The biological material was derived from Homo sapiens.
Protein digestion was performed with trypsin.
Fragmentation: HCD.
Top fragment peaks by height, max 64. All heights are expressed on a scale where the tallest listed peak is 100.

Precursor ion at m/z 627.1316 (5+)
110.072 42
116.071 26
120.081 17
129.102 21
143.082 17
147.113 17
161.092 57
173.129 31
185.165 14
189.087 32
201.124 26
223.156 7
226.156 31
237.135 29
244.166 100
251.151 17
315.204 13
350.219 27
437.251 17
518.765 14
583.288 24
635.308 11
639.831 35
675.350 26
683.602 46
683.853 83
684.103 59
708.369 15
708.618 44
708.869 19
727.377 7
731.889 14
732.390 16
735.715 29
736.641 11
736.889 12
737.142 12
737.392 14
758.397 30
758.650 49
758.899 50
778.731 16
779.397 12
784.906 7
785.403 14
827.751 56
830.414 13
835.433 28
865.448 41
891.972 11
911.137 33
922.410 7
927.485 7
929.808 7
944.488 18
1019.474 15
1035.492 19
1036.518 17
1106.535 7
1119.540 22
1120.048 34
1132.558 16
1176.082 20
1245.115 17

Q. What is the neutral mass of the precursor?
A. 3130.622 Da, i.e. (m/z − 1.00728) × 5.

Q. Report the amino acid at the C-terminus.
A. K = lysine.

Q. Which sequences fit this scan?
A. {"TSIVHLFEWRWVDIALEC(cam)ERYLAPK": "99%"}

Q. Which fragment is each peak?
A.
mz,ion
110.072,Imm-H
120.081,Imm-F
129.102,y1-18
147.113,y1
161.092,a2
173.129,internal SI-28
189.087,b2
201.124,internal SI
223.156,internal HL-28
226.156,y2-18
237.135,internal VH
244.166,y2
251.151,internal HL
315.204,y3
350.219,internal IVH
437.251,internal SIVH
518.765,y8^2
583.288,y9^2
639.831,y10^2
675.350,y11^2
731.889,y12^2
732.390,y12^2 iso1
735.715,y17^3
778.731,y18^3
827.751,y19^3
835.433,b13^2
865.448,y20^3
891.972,b14^2
911.137,y21^3
927.485,b8
1036.518,y8
1120.048,b18-17^2

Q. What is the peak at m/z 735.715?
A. Ion y17^3 is the peak at m/z 735.715: the last 17 residues (WRWVDIALECERYLAPK), charge 3+.